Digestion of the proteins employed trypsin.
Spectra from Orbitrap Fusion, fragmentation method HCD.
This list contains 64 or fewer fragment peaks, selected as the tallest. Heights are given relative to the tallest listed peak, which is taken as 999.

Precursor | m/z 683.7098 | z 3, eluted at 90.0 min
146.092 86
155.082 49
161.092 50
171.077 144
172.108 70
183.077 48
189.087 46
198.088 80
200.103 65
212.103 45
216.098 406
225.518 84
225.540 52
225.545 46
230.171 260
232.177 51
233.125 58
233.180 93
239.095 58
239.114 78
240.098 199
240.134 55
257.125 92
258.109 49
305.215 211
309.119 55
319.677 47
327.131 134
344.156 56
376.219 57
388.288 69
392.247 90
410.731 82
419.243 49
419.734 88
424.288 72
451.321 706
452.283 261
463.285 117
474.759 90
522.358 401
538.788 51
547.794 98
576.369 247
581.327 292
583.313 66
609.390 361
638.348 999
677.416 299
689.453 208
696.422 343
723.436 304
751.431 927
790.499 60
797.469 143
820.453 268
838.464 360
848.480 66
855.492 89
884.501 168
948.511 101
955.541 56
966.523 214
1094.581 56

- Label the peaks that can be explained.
  451.321 (y1); 522.358 (y2); 609.390 (y3); 696.422 (y4); 797.469 (y5); 884.501 (y6); 955.541 (y7); 452.283 (b1); 581.327 (b2); 638.348 (b3); 751.431 (b4); 838.464 (b5); 966.523 (b6); 1094.581 (b7); 820.453 (b5-H2O); 948.511 (b6-H2O); 424.288 (a1); 723.436 (a4); 161.092 (internal-ST-CO); 171.077 (internal-ST-H2O); 172.108 (internal-QA-CO); 189.087 (internal-ST); 198.088 (internal-SQ-H2O); 200.103 (internal-QA); 216.098 (internal-SQ); 257.125 (internal-QQ); 344.156 (internal-SQQ); 305.215 (whole tag)

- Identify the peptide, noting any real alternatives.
  (+304.21)-FEGLSQQASTSSAK(+304.21) (prob. 99%)

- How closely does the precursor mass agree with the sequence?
  The mass error is +2.0 ppm, as the calculated m/z is 683.7085.

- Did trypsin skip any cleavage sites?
  Zero missed sites.